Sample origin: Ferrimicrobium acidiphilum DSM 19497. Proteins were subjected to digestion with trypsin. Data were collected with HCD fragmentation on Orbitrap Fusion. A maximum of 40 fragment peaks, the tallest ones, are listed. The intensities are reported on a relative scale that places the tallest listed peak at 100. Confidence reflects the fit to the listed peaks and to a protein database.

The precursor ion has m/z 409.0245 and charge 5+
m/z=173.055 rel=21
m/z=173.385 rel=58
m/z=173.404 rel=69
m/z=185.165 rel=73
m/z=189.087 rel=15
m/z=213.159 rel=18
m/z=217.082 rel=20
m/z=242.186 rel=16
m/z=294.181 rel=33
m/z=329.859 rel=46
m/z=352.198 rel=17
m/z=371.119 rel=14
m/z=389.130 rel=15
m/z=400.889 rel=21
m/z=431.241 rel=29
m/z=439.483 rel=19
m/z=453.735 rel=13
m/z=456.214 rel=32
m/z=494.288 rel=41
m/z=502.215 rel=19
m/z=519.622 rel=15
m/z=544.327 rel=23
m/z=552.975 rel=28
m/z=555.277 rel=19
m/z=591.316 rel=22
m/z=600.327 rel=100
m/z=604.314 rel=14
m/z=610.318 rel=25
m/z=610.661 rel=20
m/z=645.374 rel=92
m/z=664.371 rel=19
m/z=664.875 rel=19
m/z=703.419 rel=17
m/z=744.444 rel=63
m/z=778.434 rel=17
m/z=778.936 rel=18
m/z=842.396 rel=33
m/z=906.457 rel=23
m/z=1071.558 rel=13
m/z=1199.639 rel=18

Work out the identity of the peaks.
294.18 -> y2; 431.24 -> y3; 544.33 -> y4; 645.37 -> y5; 744.44 -> y6; 494.29 -> y8^2; 329.86 -> y8^3; 1199.64 -> y10; 600.33 -> y10^2; 664.37 -> y11^2; 778.43 -> y13^2; 552.98 -> y14^3; 591.32 -> y15^3; 610.32 -> y16^3; 213.16 -> b2; 906.46 -> y16-NH3^2; 185.17 -> a2; 242.19 -> a3; 173.06 -> int GD; 189.09 -> int DT-CO; 217.08 -> int DT; 352.20 -> int TLH; 389.13 -> int GDTD; 456.21 -> int KPDD; 555.28 -> int PDDKV; 664.88 -> y11^2+i; 778.94 -> y13^2+i

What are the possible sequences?
IVGDTDLKPDDKVTLHFK
Conf.: secure
Alternative assignments: none found

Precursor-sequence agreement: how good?
Theory gives m/z 409.0251; the error is then -1.5 ppm.

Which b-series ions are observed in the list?
b2.

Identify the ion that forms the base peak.
The peak at m/z 600.327 comes from y10^2, that is, the last 10 residues (PDDKVTLHFK), charge 2+.

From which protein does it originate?
Trehalose import ATP-binding protein SugC (sugC2, A0A0D8FRC8), residues 343 to 360.